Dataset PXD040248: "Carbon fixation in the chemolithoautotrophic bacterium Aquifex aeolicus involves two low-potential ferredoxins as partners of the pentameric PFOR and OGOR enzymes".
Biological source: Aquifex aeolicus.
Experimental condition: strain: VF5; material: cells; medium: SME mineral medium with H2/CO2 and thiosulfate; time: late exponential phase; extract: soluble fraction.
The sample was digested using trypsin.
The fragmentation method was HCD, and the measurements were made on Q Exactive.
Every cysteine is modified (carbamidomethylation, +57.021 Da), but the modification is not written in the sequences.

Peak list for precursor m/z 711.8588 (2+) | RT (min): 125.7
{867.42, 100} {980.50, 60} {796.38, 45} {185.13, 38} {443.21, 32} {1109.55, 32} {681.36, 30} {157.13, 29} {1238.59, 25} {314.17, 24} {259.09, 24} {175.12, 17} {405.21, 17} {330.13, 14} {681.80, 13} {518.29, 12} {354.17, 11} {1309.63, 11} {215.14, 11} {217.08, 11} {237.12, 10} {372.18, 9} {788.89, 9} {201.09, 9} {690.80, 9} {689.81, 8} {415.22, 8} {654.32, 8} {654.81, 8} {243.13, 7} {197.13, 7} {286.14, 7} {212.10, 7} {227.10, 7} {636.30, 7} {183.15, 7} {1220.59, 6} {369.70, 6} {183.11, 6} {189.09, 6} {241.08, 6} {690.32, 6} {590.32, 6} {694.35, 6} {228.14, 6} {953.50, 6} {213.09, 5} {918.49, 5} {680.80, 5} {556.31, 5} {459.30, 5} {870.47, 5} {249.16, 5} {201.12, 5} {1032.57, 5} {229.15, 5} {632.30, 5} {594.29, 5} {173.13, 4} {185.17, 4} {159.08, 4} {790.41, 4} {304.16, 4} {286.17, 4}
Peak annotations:
mz,ion
867.42,y7
980.50,y8
796.38,y6
185.13,b2
443.21,b4
1109.55,y9
681.36,y5
157.13,a2
1238.59,y10
314.17,b3
259.09,EE internal
175.12,y1
405.21,y3
330.13,AEE internal
518.29,y4
354.17,EEI-H2O internal
1309.63,y11
215.14,LT internal
372.18,EEI internal
201.09,AE internal
415.22,a4
243.13,EI internal
197.13,LT-H2O internal
1220.59,y10-H2O
241.08,EE-H2O internal
304.16,y2
286.17,a3
Leading candidate: LAEEIADYLTER
Estimated confidence: 0.99
Could also be: none found
Elemental formula: C62H99N15O23 | Calculated monoisotopic mass: 1421.7038 Da | Precursor mass error: -0.5 ppm | Matched intensity: 72% | Protein: UvrABC system protein B (uvrB, O67708) | Taxon: Aquifex aeolicus | Observed mass: 1421.703 Da